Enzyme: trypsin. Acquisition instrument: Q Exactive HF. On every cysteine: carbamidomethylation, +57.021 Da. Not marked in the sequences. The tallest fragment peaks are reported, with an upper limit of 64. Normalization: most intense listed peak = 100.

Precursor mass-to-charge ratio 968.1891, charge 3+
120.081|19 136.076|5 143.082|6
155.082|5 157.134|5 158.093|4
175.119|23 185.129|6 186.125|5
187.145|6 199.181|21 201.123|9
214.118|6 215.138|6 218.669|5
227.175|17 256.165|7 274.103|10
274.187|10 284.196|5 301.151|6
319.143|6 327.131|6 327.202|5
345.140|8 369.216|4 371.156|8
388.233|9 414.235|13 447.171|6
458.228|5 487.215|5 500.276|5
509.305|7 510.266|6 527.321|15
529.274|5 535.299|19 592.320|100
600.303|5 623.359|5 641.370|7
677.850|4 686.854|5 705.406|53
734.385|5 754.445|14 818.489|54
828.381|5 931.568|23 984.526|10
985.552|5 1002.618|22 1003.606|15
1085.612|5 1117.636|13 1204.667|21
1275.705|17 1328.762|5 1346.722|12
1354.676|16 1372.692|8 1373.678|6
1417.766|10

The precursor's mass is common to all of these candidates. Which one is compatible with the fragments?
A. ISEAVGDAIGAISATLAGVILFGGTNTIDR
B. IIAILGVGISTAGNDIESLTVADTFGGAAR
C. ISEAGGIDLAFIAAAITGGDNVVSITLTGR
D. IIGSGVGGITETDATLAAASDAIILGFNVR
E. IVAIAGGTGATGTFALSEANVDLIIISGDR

(D)

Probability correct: 99%
Explained peaks:
m/z 120.08: immonium F
m/z 143.08: internal-AA
m/z 157.13: internal-LA-CO
m/z 158.09: y1-NH3
m/z 175.12: y1
m/z 185.13: internal-LA
m/z 186.13: internal-NV-CO
m/z 187.15: internal-IT-CO
m/z 199.18: a2
m/z 214.12: internal-NV
m/z 215.14: internal-IT
m/z 227.18: b2
m/z 256.17: internal-LAA
m/z 274.10: internal-ASD
m/z 274.19: y2
m/z 284.20: b3
m/z 301.15: internal-GSGV
m/z 319.14: internal-GFN
m/z 327.20: internal-VGGI
m/z 345.14: internal-AASD
m/z 388.23: y3
m/z 447.17: internal-TETD
m/z 509.31: b6-H2O
m/z 527.32: b6
m/z 535.30: y4
m/z 592.32: y5
m/z 705.41: y6
m/z 754.45: b9
m/z 818.49: y7
m/z 931.57: y8
m/z 984.53: b11
m/z 1002.62: y9
m/z 1117.64: y10
m/z 1204.67: y11
m/z 1275.71: y12
m/z 1354.68: b15-H2O
m/z 1372.69: b15
m/z 1417.77: y14